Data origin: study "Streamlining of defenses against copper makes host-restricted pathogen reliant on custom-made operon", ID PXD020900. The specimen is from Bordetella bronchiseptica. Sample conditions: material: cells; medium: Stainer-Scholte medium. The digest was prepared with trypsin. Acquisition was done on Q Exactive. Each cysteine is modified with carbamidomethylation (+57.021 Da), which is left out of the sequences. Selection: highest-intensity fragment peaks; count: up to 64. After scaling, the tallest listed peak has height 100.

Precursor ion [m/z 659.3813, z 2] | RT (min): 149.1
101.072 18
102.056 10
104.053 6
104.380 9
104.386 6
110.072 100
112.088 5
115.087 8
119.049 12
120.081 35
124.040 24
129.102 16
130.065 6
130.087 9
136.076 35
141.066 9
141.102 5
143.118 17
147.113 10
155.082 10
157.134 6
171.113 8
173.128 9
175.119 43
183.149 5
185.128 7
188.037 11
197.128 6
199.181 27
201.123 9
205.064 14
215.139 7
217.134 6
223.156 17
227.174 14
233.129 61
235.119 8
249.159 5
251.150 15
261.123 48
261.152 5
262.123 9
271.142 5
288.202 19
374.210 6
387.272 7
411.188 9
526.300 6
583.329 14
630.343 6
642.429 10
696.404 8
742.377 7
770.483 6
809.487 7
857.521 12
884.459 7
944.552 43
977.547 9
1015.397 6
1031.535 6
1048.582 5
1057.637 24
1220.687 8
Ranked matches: {"PYISSQAALIVR": "confident"}
Molecular formula: C60H100N16O17
Share of listed intensity explained: 35%
From protein: ABC transporter, phosphonate, periplasmic substrate-binding protein (L490_2302, A0ABR4REC7)
Protein positions: 117-128
Measured neutral mass: 1316.748 Da
Residues the ladder does not order: P1-Y2, A7-L9, I10-V11
Ion assignments: 101.07 = imm(Q) | 112.09 = imm(R-17) | 136.08 = imm(Y) | 175.12 = y1 | 233.13 = a2 | 261.12 = b2 | 271.14 = internal-QAA | 374.21 = b3 | 387.27 = y3 | 642.43 = y6 | 770.48 = y7 | 857.52 = y8 | 944.55 = y9 | 1057.64 = y10